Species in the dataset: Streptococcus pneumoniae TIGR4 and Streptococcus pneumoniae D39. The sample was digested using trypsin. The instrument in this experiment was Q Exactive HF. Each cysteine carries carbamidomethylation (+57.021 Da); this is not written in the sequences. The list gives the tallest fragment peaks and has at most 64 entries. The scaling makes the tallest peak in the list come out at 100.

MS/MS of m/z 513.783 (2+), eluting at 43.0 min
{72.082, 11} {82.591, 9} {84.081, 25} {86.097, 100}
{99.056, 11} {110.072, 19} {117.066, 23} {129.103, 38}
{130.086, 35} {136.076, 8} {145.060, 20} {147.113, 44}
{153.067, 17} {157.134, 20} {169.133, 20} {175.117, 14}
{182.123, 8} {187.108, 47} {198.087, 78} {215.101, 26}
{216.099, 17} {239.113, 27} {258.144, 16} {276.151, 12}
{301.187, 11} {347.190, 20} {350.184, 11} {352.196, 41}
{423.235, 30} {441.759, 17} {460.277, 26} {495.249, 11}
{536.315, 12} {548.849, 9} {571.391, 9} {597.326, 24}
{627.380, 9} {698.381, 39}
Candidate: GSAITHLAEK
Match probability: 0.99
Runners-up: -
Molecular formula: C44H75N13O15
Matched intensity: 71%
Cleavages seen: 8 of 9
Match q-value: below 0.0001
From protein: Cof family protein (SPD_1146, A0A0H2ZR06)
Species: Streptococcus pneumoniae
Identified fragments:
y_1	147.113
y_2	276.151
y_3	347.190
y_4	460.277
y_5	597.326
y_6	698.381
y_8²⁺	441.759
b_2	145.060
b_3	216.099
y_1-H2O	129.103
y_1-NH3	130.086
y_2-H2O	258.144
b_3-H2O	198.087
a_2	117.066
int TH	239.113
int ITH	352.196
int AITH	423.235
imm(K-NH3)	84.081
imm(L/I)	86.097
imm(H)	110.072